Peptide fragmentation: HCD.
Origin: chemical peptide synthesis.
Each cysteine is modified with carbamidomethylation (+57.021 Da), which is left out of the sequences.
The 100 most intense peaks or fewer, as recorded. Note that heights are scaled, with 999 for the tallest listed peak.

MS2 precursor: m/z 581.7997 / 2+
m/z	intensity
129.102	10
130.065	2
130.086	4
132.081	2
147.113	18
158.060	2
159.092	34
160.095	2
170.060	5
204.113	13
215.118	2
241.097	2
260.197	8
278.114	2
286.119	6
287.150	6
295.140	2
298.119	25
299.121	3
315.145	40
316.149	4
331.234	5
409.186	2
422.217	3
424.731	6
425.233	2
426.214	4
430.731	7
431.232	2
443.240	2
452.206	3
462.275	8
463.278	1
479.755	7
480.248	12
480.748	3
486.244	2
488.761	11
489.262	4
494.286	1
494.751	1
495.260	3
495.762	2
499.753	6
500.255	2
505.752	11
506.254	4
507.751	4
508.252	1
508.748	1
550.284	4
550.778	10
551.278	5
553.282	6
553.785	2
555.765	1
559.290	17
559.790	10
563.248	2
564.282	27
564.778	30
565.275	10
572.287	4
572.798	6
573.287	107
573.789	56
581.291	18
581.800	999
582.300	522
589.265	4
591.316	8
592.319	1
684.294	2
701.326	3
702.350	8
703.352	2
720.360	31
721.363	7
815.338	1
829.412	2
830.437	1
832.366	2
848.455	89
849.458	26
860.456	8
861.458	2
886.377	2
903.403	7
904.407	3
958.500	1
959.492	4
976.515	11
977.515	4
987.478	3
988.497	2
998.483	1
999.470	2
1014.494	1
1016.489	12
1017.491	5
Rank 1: WQKEEMALK (prob. 0.99)
Modifications: none; Formula: C52H83N13O15S; Theoretical neutral mass: 1161.5852 Da; Explained intensity: 89%; Precursor neutral mass: 1161.585 Da; Residues the ladder does not order: none
Ions assigned: {"129.102": "y1-H2O", "130.086": "y1-NH3", "147.113": "y1", "159.092": "immonium W", "160.095": "immonium W iso1", "260.197": "y2", "287.150": "a2", "298.119": "b2-NH3", "299.121": "b2-NH3 iso1", "315.145": "b2", "316.149": "b2 iso1", "331.234": "y3", "424.731": "y7^2+", "425.233": "y7^2+ iso1", "426.214": "b3-NH3", "443.240": "b3", "452.206": "b7^2+", "462.275": "y4", "463.278": "y4 iso1", "479.755": "y8-H2O^2+", "480.248": "y8-NH3^2+", "480.748": "y8-NH3^2+ iso1", "488.761": "y8^2+", "489.262": "y8^2+ iso1", "572.287": "b4", "572.798": "precursor-H2O^2+", "573.287": "precursor-NH3^2+", "573.789": "precursor-NH3^2+ iso1", "581.800": "precursor^2+", "582.300": "precursor^2+ iso1", "591.316": "y5", "592.319": "y5 iso1", "684.294": "b5-NH3", "701.326": "b5", "702.350": "y6-H2O", "703.352": "y6-H2O iso1", "720.360": "y6", "721.363": "y6 iso1", "815.338": "b6-NH3", "830.437": "y7-H2O", "832.366": "b6", "848.455": "y7", "849.458": "y7 iso1", "886.377": "b7-NH3", "903.403": "b7", "904.407": "b7 iso1", "958.500": "y8-H2O", "959.492": "y8-NH3", "976.515": "y8", "977.515": "y8 iso1", "988.497": "a8", "998.483": "b8-H2O", "999.470": "b8-NH3", "1016.489": "b8", "1017.491": "b8 iso1"}